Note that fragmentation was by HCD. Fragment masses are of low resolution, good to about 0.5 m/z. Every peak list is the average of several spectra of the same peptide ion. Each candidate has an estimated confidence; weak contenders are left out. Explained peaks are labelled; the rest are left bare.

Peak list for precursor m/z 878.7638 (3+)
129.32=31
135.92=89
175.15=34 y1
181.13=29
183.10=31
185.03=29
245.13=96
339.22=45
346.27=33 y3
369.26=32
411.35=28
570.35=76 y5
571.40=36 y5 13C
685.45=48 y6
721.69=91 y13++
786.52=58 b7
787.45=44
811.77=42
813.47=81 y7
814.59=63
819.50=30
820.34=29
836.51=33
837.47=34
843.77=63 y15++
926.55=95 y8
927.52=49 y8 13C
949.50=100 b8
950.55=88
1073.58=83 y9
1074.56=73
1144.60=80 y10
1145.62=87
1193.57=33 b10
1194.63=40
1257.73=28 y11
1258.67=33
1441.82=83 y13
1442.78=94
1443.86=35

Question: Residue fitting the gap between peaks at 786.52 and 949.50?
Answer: The spacing of 162.98 matches tyrosine (Y), whose residue mass is 163.06.

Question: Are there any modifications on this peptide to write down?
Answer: Yes, report oxidation on M10.

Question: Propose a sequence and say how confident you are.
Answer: IPLQGNYYPM(ox)PSLAFLQDSHGNR (confidence 0.98)

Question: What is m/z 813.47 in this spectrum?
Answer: m/z 813.47 is identified as y7, representing the last 7 residues (QDSHGNR), charge 1+.

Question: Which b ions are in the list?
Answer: b7, b8 and b10.

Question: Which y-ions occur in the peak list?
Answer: y1, y3, y5, y6, y7, y8, y9, y10, y11, y13 and y15.